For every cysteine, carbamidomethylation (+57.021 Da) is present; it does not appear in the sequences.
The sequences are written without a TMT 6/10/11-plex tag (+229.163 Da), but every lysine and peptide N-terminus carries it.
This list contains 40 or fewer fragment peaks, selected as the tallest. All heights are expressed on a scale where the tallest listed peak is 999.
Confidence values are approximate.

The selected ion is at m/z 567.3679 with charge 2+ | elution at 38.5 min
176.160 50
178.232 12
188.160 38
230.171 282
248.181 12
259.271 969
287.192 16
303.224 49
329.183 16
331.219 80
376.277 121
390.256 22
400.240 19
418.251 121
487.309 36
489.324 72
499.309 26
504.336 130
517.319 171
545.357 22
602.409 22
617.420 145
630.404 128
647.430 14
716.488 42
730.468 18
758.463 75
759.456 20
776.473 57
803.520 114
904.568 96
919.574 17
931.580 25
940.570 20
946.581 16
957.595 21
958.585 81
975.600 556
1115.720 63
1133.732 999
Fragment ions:
376.277  y1+
504.336  y3+
617.420  y4+
716.488  y5+
803.520  y6+
331.219  b1+
418.251  b2+
517.319  b3+
630.404  b4+
758.463  b6+
487.309  y3-NH3+
400.240  b2-H2O+
499.309  b3-H2O+
303.224  a1+
390.256  a2+
489.324  a3+
602.409  a4+
730.468  a6+
1133.732  prec+
230.171  cleaved tag
Rank 1: TSVIAGK
Reliability: medium
Measured neutral mass: 1132.721 Da

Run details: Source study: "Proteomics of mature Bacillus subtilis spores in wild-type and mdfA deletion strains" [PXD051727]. The biological source of the sample is Bacillus subtilis PY79. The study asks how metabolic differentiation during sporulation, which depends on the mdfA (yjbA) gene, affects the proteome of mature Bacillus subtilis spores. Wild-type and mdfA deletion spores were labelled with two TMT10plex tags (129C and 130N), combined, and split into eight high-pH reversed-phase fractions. Recorded for this sample: strain: PY79; material: mature spores; extract: high pH reversed-phase peptide fraction; fraction: 6. Digestion enzyme: trypsin. Mass spectrometer used: Orbitrap Fusion.